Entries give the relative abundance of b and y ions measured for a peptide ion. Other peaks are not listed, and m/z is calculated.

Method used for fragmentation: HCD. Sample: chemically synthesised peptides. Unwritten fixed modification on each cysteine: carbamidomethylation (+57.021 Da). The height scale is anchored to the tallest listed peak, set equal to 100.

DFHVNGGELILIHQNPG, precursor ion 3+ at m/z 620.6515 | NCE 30
ion 173.092: 100 = y_2
ion 400.162: 26 = b_3
ion 428.683: 5 = b_8^2
ion 485.225: 5 = b_9^2
ion 499.230: 14 = b_4
ion 552.253: 12 = y_5
ion 613.273: 5 = b_5
ion 665.337: 12 = y_6
ion 670.294: 3 = b_6
ion 723.380: 7 = b_13^2
ion 727.316: 8 = b_7
ion 778.421: 22 = y_7
ion 787.410: 12 = b_14^2
ion 844.431: 16 = b_15^2
ion 856.358: 59 = b_8
ion 891.505: 10 = y_8
ion 969.442: 45 = b_9
ion 1082.526: 17 = b_10
ion 1195.611: 7 = b_11
ion 1308.695: 5 = b_12

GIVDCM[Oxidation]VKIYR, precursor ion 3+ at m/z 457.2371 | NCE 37
ion 171.113: 35 = b_2
ion 175.119: 44 = y_1
ion 270.181: 2 = b_3
ion 290.184: 6 = y_4^2
ion 338.182: 47 = y_2
ion 339.719: 3 = y_5^2
ion 413.236: 12 = y_6^2
ion 451.266: 71 = y_3
ion 493.252: 31 = y_7^2
ion 516.764: 5 = b_9^2
ion 550.765: 23 = y_8^2
ion 579.361: 100 = y_4
ion 600.299: 4 = y_9^2
ion 678.430: 73 = y_5
ion 825.465: 12 = y_6
ion 985.496: 4 = y_7
ion 1100.523: 3 = y_8

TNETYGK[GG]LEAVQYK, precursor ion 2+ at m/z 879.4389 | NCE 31
ion 147.113: 24 = y_1
ion 216.098: 89 = b_2
ion 310.176: 58 = y_2
ion 345.140: 60 = b_3
ion 438.235: 52 = y_3
ion 446.188: 29 = b_4
ion 537.303: 33 = y_4
ion 546.806: 3 = y_8^2
ion 575.317: 5 = y_9^2
ion 608.340: 54 = y_5
ion 609.251: 8 = b_5
ion 656.848: 8 = y_10^2
ion 666.273: 4 = b_6
ion 707.372: 11 = y_11^2
ion 737.383: 57 = y_6
ion 771.894: 10 = y_12^2
ion 806.386: 6 = b_13^2
ion 828.915: 3 = y_13^2
ion 850.467: 72 = y_7
ion 908.411: 12 = b_7
ion 1021.495: 5 = b_8
ion 1092.605: 26 = y_8
ion 1149.626: 100 = y_9
ion 1221.575: 4 = b_10
ion 1312.690: 47 = y_10
ion 1320.643: 5 = b_11
ion 1413.737: 24 = y_11
ion 1542.780: 8 = y_12

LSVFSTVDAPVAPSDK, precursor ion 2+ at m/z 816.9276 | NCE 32
ion 147.113: 2 = y_1
ion 201.123: 17 = b_2
ion 262.140: 6 = y_2
ion 300.192: 13 = b_3
ion 349.172: 6 = y_3
ion 446.225: 100 = y_4
ion 517.262: 35 = y_5
ion 534.292: 2 = b_5
ion 616.330: 2 = y_6
ion 713.383: 46 = y_7
ion 784.420: 24 = y_8
ion 899.447: 33 = y_9
ion 998.515: 16 = y_10
ion 1099.563: 15 = y_11
ion 1186.595: 23 = y_12
ion 1333.663: 12 = y_13